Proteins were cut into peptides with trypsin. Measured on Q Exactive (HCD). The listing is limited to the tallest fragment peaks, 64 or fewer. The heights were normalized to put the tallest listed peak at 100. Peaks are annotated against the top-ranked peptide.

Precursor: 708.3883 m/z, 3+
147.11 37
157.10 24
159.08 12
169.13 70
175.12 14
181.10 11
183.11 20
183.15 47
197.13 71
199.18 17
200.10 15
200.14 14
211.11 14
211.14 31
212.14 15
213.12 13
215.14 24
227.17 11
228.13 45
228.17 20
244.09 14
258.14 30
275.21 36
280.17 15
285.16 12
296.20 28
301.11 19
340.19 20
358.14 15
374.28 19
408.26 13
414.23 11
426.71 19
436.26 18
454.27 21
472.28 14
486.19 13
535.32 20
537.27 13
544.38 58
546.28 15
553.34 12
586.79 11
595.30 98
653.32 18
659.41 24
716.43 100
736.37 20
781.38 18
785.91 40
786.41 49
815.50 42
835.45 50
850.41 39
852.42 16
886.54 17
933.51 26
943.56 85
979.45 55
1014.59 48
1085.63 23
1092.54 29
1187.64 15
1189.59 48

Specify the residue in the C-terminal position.
Lysine, written K.

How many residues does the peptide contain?
A total of 24 residues.

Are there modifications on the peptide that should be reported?
Yes, deamidation on N19.

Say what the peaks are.
147.11 y1+, 275.21 y2+, 374.28 y3+, 544.38 y5+, 659.41 y6+, 716.43 y7+, 815.50 y8+, 408.26 y8++, 886.54 y9+, 943.56 y10+, 472.28 y10++, 1014.59 y11+, 1085.63 y12+, 785.91 y18++, 835.45 y19++, 933.51 y21++, 157.10 b2+, 258.14 b3+, 454.27 b5+, 553.34 b6+, 436.26 b5-H2O+, 535.32 b6-H2O+, 1092.54 b13-NH3+, 159.08 internal-GT, 169.13 internal-PV-CO, 197.13 internal-PV, 200.10 internal-QA, 228.13 internal-GAV, 228.17 internal-VK, 244.09 internal-DQ, 285.16 internal-VGGA, 296.20 internal-PVV, 301.11 internal-GDQ, 786.41 y18++ isotope

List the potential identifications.
VGTPVVGGAGDQAAGAVGN[Deamidated]GIVKK
Reliability: 0.99

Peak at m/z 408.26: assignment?
m/z 408.26 = y8++; the last 8 residues (VGNGIVKK), charge 2+.

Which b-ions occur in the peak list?
b2, b3, b5 and b6.